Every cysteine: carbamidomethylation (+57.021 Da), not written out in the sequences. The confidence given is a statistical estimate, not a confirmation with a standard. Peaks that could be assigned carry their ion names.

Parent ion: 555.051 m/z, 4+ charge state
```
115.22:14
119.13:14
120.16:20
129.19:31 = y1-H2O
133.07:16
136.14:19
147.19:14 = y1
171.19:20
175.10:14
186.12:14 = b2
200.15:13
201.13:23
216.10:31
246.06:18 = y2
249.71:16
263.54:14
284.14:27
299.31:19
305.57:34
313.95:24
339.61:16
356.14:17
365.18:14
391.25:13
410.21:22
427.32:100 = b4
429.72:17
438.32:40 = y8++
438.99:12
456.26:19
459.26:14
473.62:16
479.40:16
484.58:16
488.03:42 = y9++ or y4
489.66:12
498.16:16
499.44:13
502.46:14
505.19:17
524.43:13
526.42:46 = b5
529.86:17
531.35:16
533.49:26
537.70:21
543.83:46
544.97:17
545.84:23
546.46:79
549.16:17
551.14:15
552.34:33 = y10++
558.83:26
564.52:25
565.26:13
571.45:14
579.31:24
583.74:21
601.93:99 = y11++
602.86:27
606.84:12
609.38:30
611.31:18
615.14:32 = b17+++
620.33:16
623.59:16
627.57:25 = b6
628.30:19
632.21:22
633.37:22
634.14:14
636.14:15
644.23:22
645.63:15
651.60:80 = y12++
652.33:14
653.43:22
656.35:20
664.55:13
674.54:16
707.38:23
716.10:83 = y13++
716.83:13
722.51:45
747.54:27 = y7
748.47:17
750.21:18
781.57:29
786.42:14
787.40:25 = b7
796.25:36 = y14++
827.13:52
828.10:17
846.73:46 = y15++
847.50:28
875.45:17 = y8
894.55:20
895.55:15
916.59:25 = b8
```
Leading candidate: KGQIVTCEVVEVKDSGLEVK (0.99)
Calculated monoisotopic mass: 2216.1722 Da
Backbone bonds with an ion: 13 of 19
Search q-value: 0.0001
Source protein: 30S ribosomal protein S1 (rpsA, A0A1S1P200)
Protein positions: 459-478
Species: Methylorubrum extorquens
Residues the ladder does not order: K1-G2, Q3-I4, E11-V12, D14-L17

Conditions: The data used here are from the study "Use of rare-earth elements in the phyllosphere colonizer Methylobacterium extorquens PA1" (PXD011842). The biological material was derived from Methylorubrum extorquens PA1. The sample: strain: PA1; material: bacterial cells; setting: in planta (Arabidopsis thaliana phyllosphere). The enzyme used for digestion was trypsin. Tandem mass spectra were obtained on Orbitrap Fusion by means of HCD fragmentation. Fragment tolerance: 0.5 m/z.